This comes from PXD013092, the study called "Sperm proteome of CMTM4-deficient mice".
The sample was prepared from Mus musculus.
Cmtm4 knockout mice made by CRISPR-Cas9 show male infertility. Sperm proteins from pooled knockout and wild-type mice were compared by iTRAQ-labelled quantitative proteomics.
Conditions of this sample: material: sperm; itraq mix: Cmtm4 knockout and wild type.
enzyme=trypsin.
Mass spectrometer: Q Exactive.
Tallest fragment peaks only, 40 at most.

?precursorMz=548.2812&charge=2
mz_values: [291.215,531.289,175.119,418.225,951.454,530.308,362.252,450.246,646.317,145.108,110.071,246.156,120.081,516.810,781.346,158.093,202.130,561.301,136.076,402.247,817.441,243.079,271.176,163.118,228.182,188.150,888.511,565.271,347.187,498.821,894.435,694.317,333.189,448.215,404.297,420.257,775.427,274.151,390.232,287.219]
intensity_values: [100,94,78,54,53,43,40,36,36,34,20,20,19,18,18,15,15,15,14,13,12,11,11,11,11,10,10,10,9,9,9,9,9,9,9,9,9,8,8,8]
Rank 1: [+144.1021]-GLSEDFQR
Assignment confidence: 0.99
PTMs: an iTRAQ 4-plex tag on the N-terminus
Formula: C44[13C]3H74N13[15N]O16
Precursor mass error: +0.0 ppm
Share of listed intensity explained: 43%
Bonds covered: 6 of 7
Protein: Neurochondrin (Ncdn, Q9Z0E0)
Protein positions: 224-231
Species: Mus musculus
Measured neutral mass: 1094.548 Da
Annotated peaks: 175.12 (y1) | 450.25 (y3) | 565.27 (y4) | 694.32 (y5) | 781.35 (y6) | 894.44 (y7) | 202.13 (b1) | 402.25 (b3) | 531.29 (b4) | 646.32 (b5) | 158.09 (y1-NH3) | 287.22 (a2) | 120.08 (Imm-F) | 145.11 (intact tag)